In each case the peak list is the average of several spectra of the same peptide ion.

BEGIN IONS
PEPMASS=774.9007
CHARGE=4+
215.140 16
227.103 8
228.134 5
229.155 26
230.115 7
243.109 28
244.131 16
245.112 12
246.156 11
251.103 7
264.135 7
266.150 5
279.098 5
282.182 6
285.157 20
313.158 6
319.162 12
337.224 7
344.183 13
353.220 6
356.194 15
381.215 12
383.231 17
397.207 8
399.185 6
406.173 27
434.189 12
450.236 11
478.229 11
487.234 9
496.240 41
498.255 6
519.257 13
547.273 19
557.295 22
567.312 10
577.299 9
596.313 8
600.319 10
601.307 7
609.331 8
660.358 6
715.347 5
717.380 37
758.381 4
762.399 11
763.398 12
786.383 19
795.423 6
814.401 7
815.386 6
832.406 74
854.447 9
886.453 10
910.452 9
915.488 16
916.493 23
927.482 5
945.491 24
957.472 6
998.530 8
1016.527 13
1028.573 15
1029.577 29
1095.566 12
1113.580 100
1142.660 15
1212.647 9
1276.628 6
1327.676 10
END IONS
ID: GVQAMLDAVIDYLPSPVDVPAIN(deam)GILDDGK (99%)
Formula: C138H222N32O46S | Explained intensity: 47% | Bonds covered: 21 of 29 | Protein match: Elongation factor G (fusA, P0A6M8) | Species: Escherichia coli | Residues the ladder does not order: G1-Q3, V9-I10, D11-Y12, P14-S15, P16-V17, D28-K30
Peak annotations: 832.406 (y8), 496.240 (int PSPVD), 717.380 (y7), 945.491 (y9), 557.295 (y11^2+), 285.157 (b3), 547.273 (y5), 786.383 (b8), 356.194 (b4), 1016.527 (y10), 381.215 (int PSPV), 434.189 (y4), 319.162 (y3), 762.399 (y15^2+), 567.312 (int PAIN(deam)GI), 1327.676 (y13), 600.319 (b6), 487.234 (b5), 854.447 (y17^2+), 1212.647 (y12), 998.530 (b10), 397.207 (int PAIN(deam)), 814.401 (y8-18), 251.103 (int DY-28), 282.182 (int PAI), 399.185 (int SPVD), 1276.628 (b12), 815.386 (y8-17), 660.358 (y6), 715.347 (b7), 927.482 (y9-18), 279.098 (int DY), 228.134 (int VQ), 758.381 (a8)

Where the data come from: Origin (species): Escherichia coli. Fragmented by HCD.